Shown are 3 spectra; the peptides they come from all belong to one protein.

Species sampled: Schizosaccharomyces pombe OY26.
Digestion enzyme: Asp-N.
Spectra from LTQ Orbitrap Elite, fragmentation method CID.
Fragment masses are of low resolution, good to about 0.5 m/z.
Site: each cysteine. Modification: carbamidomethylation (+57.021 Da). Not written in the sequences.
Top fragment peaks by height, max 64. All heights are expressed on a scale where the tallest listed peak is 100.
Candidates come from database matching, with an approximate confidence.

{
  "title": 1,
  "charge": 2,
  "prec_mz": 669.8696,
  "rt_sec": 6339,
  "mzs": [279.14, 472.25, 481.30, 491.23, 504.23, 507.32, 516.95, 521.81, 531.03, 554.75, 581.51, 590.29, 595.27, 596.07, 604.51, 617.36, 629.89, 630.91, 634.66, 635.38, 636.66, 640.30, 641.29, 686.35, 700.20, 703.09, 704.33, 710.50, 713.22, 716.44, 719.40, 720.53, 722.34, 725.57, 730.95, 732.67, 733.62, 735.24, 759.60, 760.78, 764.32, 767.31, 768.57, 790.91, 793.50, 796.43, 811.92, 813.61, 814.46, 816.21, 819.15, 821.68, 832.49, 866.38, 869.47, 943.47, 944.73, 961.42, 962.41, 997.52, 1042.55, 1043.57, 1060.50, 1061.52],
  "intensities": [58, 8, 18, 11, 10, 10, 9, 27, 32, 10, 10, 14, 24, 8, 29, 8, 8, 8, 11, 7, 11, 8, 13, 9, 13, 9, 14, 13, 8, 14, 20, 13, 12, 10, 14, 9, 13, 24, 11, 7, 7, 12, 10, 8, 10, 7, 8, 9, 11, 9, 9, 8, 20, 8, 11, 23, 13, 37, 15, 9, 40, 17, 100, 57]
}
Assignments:
* 279.14 = y_2
* 507.32 = y_4
* 531.03 = b_10++
* 617.36 = y_6-H2O
* 635.38 = y_6
* 686.35 = b_6-H2O
* 704.33 = b_6
* 764.32 = y_7-H2O
* 814.46 = b_8-H2O
* 832.49 = b_8
* 869.47 = y_8
* 943.47 = b_9-H2O
* 961.42 = b_9
* 962.41 = b_9 isotope
* 997.52 = y_9
* 1042.55 = b_10-H2O
* 1043.57 = b_10-H2O isotope
* 1060.50 = b_10
* 1061.52 = b_10 isotope
Peptide: ELVKSFGAEVFL
Match confidence: 0.99

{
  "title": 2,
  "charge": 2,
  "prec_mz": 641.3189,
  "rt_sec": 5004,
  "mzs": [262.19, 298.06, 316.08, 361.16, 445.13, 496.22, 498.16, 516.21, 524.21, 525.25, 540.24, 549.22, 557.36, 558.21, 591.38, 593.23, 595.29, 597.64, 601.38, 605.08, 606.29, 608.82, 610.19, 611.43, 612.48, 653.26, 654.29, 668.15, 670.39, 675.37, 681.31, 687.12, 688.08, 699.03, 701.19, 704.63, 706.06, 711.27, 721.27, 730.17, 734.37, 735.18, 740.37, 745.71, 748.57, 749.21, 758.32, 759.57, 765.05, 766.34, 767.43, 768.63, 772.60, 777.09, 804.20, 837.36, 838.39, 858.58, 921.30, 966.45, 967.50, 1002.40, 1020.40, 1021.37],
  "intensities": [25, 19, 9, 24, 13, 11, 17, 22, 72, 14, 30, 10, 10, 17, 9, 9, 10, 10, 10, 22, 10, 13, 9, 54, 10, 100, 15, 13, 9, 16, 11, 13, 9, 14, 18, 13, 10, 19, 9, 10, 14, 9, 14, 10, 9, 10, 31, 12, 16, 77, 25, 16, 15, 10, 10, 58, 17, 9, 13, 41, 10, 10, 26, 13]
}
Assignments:
* 262.19 = y_2
* 298.06 = b_3-H2O
* 316.08 = b_3
* 361.16 = y_3
* 445.13 = b_4
* 498.16 = b_5-H2O
* 516.21 = b_5
* 524.21 = y_4
* 525.25 = y_4 isotope
* 540.24 = y_9++
* 653.26 = y_5
* 654.29 = y_5 isotope
* 740.37 = b_7-H2O
* 758.32 = b_7
* 766.34 = y_6
* 767.43 = y_6 isotope
* 837.36 = y_7
* 838.39 = y_7 isotope
* 921.30 = b_8
* 966.45 = y_8
* 967.50 = y_8 isotope
* 1002.40 = b_9-H2O
* 1020.40 = b_9
* 1021.37 = b_9 isotope
Peptide: DSIEALEYVSR
Match confidence: 0.99

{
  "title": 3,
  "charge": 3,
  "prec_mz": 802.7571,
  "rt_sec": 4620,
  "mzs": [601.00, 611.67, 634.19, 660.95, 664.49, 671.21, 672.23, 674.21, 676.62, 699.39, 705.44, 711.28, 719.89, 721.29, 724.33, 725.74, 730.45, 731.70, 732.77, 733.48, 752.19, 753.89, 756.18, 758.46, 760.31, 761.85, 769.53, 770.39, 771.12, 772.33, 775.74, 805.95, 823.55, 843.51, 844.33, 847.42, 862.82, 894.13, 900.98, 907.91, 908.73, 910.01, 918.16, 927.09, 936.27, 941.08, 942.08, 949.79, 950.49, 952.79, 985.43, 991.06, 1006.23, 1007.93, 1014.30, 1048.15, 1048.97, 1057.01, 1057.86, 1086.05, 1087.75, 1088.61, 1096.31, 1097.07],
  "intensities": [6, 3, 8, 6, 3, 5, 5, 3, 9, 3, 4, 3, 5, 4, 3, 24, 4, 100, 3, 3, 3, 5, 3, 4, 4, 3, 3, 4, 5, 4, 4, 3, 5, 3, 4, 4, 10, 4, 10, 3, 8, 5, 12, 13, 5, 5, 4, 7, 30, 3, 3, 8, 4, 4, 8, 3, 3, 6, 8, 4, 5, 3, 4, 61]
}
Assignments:
* 676.62 = y_12-H2O++
* 731.70 = y_20+++
* 733.48 = y_6
* 847.42 = y_8
* 862.82 = y_16++
* 950.49 = b_18++
* 1097.07 = y_20++
Peptide: TIPDKQLAAVFHTHGGPENVKF
Match confidence: 0.99

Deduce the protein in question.
Alcohol dehydrogenase (adh1, P00332).

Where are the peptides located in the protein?
TIPDKQLAAVFHTHGGPENVKF (2-23), ELVKSFGAEVFL (211-222), DSIEALEYVSR (303-313).

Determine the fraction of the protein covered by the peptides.
Covered: 45 of 350 residues = 13%.